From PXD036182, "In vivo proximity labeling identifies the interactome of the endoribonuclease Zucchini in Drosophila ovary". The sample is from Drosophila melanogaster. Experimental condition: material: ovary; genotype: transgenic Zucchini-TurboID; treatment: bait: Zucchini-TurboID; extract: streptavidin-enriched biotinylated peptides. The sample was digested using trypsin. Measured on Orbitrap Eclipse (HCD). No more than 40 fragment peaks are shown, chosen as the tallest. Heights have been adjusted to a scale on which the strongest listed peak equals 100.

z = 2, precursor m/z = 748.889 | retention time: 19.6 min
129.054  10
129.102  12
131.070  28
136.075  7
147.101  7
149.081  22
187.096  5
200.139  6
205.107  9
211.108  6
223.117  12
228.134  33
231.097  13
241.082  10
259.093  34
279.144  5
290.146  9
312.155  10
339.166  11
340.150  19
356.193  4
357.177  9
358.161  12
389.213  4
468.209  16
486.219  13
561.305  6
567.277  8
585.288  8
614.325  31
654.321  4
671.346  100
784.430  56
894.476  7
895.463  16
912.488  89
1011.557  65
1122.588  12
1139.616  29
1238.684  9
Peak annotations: 290.15 (y2) | 389.21 (y3) | 614.33 (y5) | 671.35 (y6) | 784.43 (y7) | 912.49 (y8) | 1011.56 (y9) | 1139.62 (y10) | 1238.68 (y11) | 259.09 (b2) | 358.16 (b3) | 486.22 (b4) | 585.29 (b5) | 654.32 (y6-NH3) | 894.48 (y8-H2O) | 895.46 (y8-NH3) | 1122.59 (y10-NH3) | 561.31 (y10-H2O++) | 241.08 (b2-H2O) | 340.15 (b3-H2O) | 468.21 (b4-H2O) | 567.28 (b5-H2O) | 231.10 (a2) | 200.14 (internal VQ-CO) | 228.13 (internal VQ) | 339.17 (internal EVQ-H2O) | 356.19 (internal QVQ) | 357.18 (internal EVQ)
Proposed sequence: EEVQVQLGPQVRD (99%)
Mods: none | Elemental formula: C63H105N19O23 | Bonds covered: 9 of 12 | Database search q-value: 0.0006 | Specificity: one end was not made by the enzyme | Order not shown by the fragments: P9-Q10, R12-D13